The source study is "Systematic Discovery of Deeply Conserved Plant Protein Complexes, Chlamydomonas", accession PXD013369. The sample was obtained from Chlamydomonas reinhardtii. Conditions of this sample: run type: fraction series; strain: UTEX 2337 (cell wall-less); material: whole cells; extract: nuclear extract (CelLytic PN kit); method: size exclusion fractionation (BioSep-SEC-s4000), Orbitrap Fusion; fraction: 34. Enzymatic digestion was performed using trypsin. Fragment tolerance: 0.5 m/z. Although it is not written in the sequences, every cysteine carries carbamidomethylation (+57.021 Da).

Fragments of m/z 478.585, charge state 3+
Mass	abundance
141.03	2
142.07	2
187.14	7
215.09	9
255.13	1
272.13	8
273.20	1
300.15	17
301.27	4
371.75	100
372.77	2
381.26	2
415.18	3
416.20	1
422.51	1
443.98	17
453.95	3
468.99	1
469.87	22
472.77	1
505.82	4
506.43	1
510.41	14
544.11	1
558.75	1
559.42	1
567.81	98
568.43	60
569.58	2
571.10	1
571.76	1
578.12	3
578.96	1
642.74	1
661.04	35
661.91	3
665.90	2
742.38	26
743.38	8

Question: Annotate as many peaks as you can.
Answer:
b6^2+	371.75
y10^2+	567.81
y11^2+	661.04
b2	300.15
y9^2+	510.41
a2	272.13
y8^2+	453.95

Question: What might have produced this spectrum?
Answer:
- LWDLNTGTTTRR - 0.99

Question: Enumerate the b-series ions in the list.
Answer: b2 and b6.